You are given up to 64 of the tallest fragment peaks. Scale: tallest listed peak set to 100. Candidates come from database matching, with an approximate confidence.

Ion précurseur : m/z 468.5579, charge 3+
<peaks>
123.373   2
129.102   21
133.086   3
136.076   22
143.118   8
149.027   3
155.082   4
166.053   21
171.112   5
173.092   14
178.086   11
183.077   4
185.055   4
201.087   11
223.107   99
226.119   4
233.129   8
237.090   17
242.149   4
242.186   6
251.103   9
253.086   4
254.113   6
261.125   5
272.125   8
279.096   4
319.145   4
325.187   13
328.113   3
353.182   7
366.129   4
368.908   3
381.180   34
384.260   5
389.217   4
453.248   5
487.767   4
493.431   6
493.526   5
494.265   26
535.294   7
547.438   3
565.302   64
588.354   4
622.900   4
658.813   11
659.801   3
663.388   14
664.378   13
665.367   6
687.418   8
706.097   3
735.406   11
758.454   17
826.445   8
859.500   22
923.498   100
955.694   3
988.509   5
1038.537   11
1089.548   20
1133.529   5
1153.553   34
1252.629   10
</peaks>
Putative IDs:
* SYDDPYKKAVAM[+15.9949] (secure, 99%)
Calculated monoisotopic mass: 1402.6439 Da; Precursor mass error: +5.7 ppm; Explained intensity: 56%; Backbone bonds with an ion: 9 of 11; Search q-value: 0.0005; Species: Homo sapiens
Labelled peaks: 166.05 is y1 | 237.09 is y2 | 535.29 is y5 | 663.39 is y6 | 826.45 is y7 | 923.50 is y8 | 1038.54 is y9 | 1153.55 is y10 | 658.81 is y11(2+) | 251.10 is b2 | 366.13 is b3 | 173.09 is y2-CH4SO | 859.50 is y8-CH4SO | 1252.63 is y11-CH4SO | 223.11 is a2 | 143.12 is internal AV-CO | 171.11 is internal AV | 233.13 is internal PY-CO | 242.15 is internal AVA | 261.13 is internal PY | 279.10 is internal YD | 328.11 is internal DDP | 389.22 is internal PYK | 588.35 is internal PYKKA | 687.42 is internal PYKKAV | 136.08 is Y immonium

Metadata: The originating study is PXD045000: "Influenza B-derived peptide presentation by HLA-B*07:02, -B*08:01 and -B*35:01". Sample: Homo sapiens. Sample conditions: strain: C1R.B*35:01; material: B-lymphoblastoid cells; genotype: transfected with HLA-B*35:01; treatment: uninfected; extract: HLA class I peptides immunopurified with W6/32 antibody; fraction: pool 4. Digestion: none; peptides measured without protease treatment. Run on Q Exactive.